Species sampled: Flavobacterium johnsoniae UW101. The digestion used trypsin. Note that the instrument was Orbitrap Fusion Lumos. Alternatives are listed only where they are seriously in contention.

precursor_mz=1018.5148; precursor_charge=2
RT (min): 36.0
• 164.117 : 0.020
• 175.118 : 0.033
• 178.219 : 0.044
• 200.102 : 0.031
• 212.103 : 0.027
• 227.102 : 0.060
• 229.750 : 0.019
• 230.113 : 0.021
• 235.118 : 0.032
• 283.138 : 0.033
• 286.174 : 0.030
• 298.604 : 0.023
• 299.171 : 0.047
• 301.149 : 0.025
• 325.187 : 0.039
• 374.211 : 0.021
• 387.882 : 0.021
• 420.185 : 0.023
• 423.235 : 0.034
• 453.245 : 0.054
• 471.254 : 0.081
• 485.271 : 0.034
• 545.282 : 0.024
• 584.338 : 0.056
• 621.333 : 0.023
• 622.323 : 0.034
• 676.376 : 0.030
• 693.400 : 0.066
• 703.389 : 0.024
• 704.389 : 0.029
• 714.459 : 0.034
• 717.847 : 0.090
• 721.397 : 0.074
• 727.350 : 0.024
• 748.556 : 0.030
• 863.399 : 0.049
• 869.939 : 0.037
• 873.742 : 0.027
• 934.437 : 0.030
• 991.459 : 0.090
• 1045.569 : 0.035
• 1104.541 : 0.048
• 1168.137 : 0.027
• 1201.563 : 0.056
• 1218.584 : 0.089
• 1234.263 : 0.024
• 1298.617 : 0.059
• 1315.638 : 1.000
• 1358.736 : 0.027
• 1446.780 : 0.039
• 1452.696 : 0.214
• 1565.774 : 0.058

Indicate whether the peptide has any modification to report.
Nope.

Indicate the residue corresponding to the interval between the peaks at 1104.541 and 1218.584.
A residue mass of 114.043, that of asparagine (N), matches the observed gap of 114.043.

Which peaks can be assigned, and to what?
y12 at 1315.638 | y13 at 1452.696 | y9 at 991.459 | y13-H2O^2 at 717.847 | y11 at 1218.584 | b5 at 471.254 | b7 at 721.397 | a7 at 693.400 | y12-NH3 at 1298.617 | y14 at 1565.774 | b6 at 584.338 | y11-NH3 at 1201.563 | b5-H2O at 453.245 | y7 at 863.399 | y10 at 1104.541 | b3 at 299.171 | internal-PNL at 325.187 | b10 at 1045.569 | internal-TALH at 423.235 | internal-AQT-H2O at 283.138 | y1 at 175.118 | internal-HP at 235.118 | internal-AQ at 200.102 | internal-TAL at 286.174 | y8 at 934.437 | internal-PN at 212.103 | internal-AQT at 301.149 | b7-H2O at 703.389 | internal-QT at 230.113

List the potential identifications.
1. VAQTALHPNLGAGYAFYSR (confidence 99%)

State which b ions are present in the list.
b3, b5, b6, b7 and b10.

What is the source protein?
RagB/SusD domain protein (Fjoh_2009, A5FIC6), residues 204 to 222.